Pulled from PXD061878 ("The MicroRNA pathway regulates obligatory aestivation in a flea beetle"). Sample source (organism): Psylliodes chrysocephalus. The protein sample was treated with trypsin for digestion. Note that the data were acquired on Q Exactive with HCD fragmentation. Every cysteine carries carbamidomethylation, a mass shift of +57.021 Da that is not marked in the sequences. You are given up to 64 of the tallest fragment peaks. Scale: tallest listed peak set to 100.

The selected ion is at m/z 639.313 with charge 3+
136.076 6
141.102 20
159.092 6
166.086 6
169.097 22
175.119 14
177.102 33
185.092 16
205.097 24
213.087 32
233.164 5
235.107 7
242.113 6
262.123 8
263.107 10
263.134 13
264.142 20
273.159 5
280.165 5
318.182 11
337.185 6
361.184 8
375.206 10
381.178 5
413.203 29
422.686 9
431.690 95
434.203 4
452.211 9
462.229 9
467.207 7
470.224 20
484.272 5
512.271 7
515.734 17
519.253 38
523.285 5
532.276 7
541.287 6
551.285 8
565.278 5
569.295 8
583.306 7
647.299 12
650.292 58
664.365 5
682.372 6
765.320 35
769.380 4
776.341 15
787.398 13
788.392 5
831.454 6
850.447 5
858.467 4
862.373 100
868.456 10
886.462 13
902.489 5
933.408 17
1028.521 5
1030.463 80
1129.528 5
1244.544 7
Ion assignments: [(141.102, "internal-PA-CO"), (169.097, "internal-PA"), (175.119, "y1+"), (177.102, "a2+"), (185.092, "internal-PS"), (205.097, "b2+"), (213.087, "internal-PD"), (242.113, "internal-GPS"), (318.182, "b3+"), (361.184, "y3+"), (375.206, "b4+"), (381.178, "internal-PAPD"), (413.203, "internal-PSID"), (422.686, "y8-H2O++"), (431.690, "y8++"), (462.229, "y4+"), (467.207, "y9++"), (512.271, "internal-PSIDV"), (515.734, "y10++"), (519.253, "y5+"), (650.292, "y6+"), (765.320, "y7+"), (769.380, "b8-H2O+"), (787.398, "b8+"), (858.467, "a9+"), (862.373, "y8+"), (868.456, "b9-H2O+"), (886.462, "b9+"), (933.408, "y9+"), (1030.463, "y10+"), (1129.528, "y11+")]
Suggested sequence: GFIGPSIDVPAPDMGTGER, probability 99%
Modified residues: none
Elemental formula: C83H130N22O28S
Monoisotopic mass: 1914.9146 Da
Bond coverage: 13 of 18
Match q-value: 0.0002
Protein: glutamate dehydrogenase [NAD(P)(+)] (PSYICH_LOCUS13718, A0A9P0D849)
Position in protein: 210-228
Protein's organism: Psylliodes chrysocephalus
Neutral mass: 1914.917 Da